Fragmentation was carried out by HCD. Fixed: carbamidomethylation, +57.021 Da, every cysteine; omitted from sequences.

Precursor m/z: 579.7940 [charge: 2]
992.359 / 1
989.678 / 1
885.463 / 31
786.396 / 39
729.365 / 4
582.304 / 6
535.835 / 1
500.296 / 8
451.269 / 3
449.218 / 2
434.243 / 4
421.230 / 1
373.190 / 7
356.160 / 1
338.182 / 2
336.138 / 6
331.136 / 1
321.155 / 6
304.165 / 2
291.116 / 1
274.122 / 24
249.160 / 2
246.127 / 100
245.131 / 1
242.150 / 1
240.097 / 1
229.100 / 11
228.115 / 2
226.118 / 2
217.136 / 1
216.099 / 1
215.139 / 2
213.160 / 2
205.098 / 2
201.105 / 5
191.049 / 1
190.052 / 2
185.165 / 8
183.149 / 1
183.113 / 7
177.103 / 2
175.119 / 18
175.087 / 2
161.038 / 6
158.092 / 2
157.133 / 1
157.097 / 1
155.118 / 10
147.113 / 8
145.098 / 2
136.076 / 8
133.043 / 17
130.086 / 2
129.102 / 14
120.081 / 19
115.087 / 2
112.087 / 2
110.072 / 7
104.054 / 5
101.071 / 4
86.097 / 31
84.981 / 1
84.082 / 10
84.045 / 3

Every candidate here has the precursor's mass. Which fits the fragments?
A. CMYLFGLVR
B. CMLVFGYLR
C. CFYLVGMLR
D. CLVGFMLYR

Option D. Ion matches (b and y): 1 for A, 2 for B, 1 for C and 8 for D.

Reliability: 99%
Matched peaks: 86.097 imm L/I; 104.054 imm M; 112.087 imm R-NH3; 120.081 imm F; 129.102 internal-VG-CO; 133.043 a1; 136.076 imm Y; 157.097 internal-VG; 158.092 y1-NH3; 175.119 y1; 177.103 internal-GF-CO; 185.165 internal-LV-CO; 205.098 internal-GF; 213.160 internal-LV; 217.136 internal-ML-CO; 245.131 internal-ML; 246.127 a2; 274.122 b2; 304.165 internal-VGF; 321.155 y2-NH3; 336.138 internal-GFM; 338.182 y2; 373.190 b3; 434.243 y3-NH3; 449.218 internal-GFML; 451.269 y3; 582.304 y4; 786.396 y6; 885.463 y7